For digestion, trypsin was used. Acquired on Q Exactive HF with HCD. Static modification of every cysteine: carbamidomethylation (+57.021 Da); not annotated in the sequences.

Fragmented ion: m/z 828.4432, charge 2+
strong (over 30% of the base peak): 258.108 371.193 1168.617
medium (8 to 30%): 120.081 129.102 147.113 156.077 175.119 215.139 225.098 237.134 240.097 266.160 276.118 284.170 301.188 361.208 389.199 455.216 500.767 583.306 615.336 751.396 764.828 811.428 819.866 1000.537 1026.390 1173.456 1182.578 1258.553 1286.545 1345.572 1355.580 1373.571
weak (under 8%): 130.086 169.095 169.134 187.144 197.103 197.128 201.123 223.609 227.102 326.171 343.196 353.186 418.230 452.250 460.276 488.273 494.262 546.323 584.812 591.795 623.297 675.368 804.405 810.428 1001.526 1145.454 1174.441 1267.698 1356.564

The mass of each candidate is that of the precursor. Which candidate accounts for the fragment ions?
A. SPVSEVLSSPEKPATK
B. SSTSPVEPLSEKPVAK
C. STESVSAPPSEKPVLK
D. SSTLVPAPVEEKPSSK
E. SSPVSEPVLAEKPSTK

D

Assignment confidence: 0.99
Annotation:
y1-H2O	129.102
y1-NH3	130.086
y1	147.113
b3-H2O	258.108
b3	276.118
int PVE	326.171
a4	361.208
b4-H2O	371.193
b4	389.199
y4	418.230
y8^2	452.250
a5	460.276
b5	488.273
int PAPVE	494.262
y9^2	500.767
y5	546.323
int PVEEK	583.306
y11^2	584.812
int PAPVEE	623.297
y6	675.368
y7	804.405
y9	1000.537
y11	1168.617
y12	1267.698